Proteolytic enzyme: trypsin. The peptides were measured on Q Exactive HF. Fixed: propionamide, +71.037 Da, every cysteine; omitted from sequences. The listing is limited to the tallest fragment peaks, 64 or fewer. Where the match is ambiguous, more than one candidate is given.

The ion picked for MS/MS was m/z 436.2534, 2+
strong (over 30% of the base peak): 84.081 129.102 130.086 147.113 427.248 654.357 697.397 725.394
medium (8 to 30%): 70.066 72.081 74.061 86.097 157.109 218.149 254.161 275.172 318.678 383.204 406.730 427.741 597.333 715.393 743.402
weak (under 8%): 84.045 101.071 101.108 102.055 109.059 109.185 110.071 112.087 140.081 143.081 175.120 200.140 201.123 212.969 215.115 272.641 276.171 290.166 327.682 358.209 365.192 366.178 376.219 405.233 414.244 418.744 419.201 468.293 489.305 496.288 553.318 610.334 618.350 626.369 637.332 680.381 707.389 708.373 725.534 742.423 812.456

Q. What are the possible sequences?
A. RPELTGAK [99%]

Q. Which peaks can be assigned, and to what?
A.
70.066 imm. P
74.061 imm. T
84.045 imm. E-H2O
84.081 imm. K-NH3
86.097 imm. L/I
101.108 imm. K
102.055 imm. E
112.087 imm. R-NH3
129.102 y1-H2O
130.086 y1-NH3
147.113 y1
200.140 y2-H2O
201.123 y2-NH3
218.149 y2
254.161 b2
275.172 y3
290.166 b5-H2O^2
318.678 b6-H2O^2
327.682 b6^2
358.209 y4-H2O
365.192 b3-H2O
366.178 b3-NH3
376.219 y4
383.204 b3
427.248 p-H2O^2
427.741 p-NH3^2
468.293 a4
489.305 y5
496.288 b4
597.333 b5
618.350 y6
637.332 b6-NH3
654.357 b6
697.397 a7
707.389 b7-H2O
708.373 b7-NH3
715.393 y7
725.394 b7